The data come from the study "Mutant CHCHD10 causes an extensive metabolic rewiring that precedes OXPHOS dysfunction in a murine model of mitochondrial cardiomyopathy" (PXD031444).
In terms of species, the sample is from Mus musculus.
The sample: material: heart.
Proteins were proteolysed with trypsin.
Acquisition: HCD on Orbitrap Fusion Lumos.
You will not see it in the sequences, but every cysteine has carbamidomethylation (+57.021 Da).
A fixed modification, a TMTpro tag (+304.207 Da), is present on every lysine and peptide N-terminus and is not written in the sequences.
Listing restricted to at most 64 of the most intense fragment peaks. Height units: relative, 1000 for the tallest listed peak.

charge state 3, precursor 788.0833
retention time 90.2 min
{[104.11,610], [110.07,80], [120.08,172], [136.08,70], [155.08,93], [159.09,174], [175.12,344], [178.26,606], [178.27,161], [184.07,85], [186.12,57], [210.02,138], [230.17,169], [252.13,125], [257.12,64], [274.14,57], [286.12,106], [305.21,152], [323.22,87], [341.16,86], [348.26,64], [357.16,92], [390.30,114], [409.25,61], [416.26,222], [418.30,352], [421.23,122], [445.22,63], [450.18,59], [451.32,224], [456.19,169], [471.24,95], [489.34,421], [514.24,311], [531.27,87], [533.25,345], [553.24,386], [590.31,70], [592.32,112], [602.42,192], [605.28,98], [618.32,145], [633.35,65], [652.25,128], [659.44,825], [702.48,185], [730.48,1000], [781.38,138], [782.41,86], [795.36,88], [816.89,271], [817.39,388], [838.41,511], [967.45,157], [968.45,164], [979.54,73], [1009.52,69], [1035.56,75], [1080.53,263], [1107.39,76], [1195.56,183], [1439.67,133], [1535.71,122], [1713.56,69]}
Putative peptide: LAIGAPPGWDLEGYSDIQR 99%
Modifications: only the fixed ones | Molecular formula: C101[13C]7H165N25[15N]2O32 | Theoretical neutral mass: 2361.2290 Da
Matched peaks: 136.08 -> imm(Y); 155.08 -> internal PG; 159.09 -> imm(W); 175.12 -> y1; 252.13 -> internal PPG; 305.21 -> cleaved tag; 341.16 -> internal PGW; 390.30 -> a1; 416.26 -> y3; 418.30 -> b1; 456.19 -> internal PGWD; 489.34 -> b2; 553.24 -> internal PPGWD; 602.42 -> b3; 618.32 -> y5; 659.44 -> b4; 702.48 -> a5; 730.48 -> b5; 781.38 -> y6; 782.41 -> parent-NH3³⁺; 816.89 -> y14²⁺; 817.39 -> y14²⁺ isotope; 838.41 -> y7; 967.45 -> y8; 968.45 -> y8 isotope; 1080.53 -> y9; 1195.56 -> y10; 1535.71 -> y13